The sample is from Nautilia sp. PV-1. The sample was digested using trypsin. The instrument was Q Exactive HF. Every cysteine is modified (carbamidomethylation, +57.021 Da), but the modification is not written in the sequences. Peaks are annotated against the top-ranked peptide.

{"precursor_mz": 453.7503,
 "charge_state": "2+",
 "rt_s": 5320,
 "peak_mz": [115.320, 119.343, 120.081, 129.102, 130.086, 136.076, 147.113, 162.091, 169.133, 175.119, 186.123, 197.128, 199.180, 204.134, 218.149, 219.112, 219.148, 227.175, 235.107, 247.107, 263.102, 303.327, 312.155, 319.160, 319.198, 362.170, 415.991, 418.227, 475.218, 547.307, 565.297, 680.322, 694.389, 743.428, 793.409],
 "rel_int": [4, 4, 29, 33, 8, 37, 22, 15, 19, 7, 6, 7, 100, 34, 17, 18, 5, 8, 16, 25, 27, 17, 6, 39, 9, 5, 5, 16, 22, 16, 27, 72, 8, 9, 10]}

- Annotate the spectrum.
  - 199.180: a2
- 680.322: y6
- 319.160: y3
- 204.134: y2
- 129.102: y1-H2O
- 120.081: imm F
- 263.102: int DF
- 565.297: y5
- 147.113: y1
- 418.227: y4
- 235.107: int DF-CO
- 793.409: y7
- 130.086: y1-NH3
- 227.175: b2
- 186.123: y2-H2O
- 362.170: int DFV

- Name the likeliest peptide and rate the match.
  LIDFVDGK
ID confidence: high
Other candidates: none close

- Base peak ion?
  The ion observed at m/z 199.180 is a2. It represents the first 2 residues (LI), charge 1+, minus CO.

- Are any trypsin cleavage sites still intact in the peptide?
  No missed sites.

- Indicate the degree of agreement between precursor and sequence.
  Since the calculated m/z is 453.7502, the error works out to +0.2 ppm.